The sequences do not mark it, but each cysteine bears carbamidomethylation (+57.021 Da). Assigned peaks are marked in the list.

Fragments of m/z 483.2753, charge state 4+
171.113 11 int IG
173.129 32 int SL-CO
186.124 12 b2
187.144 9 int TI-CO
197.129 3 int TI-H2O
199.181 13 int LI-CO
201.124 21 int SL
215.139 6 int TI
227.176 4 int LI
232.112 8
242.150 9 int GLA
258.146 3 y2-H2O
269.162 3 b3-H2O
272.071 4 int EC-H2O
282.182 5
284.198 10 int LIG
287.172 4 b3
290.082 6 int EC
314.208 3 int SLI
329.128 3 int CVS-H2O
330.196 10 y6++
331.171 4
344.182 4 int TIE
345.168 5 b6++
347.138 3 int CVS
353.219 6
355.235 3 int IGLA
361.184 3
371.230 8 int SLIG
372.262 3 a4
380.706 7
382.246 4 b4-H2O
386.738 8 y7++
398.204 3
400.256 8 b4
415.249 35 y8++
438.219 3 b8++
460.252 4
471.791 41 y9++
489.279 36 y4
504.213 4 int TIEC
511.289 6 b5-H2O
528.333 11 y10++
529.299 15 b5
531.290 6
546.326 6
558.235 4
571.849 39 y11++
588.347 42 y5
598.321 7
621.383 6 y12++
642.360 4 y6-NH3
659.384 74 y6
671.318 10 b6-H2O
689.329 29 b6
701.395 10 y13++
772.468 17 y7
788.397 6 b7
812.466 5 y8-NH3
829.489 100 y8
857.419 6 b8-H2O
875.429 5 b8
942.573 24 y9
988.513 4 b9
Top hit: GKTIECVSLIGLAVGREK (prob. 0.99)
Calculated monoisotopic mass: 1929.0717 Da
Bond coverage: 13 of 17
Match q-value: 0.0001
Precursor neutral mass: 1929.072 Da
Residues whose order the peaks leave open: G1-K2, G15-K18

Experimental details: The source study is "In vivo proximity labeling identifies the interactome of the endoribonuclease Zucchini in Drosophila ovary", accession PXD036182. The sample was prepared from Drosophila melanogaster. Proteins were cut into peptides with trypsin. Mass spectrometer Orbitrap Eclipse, fragmentation HCD.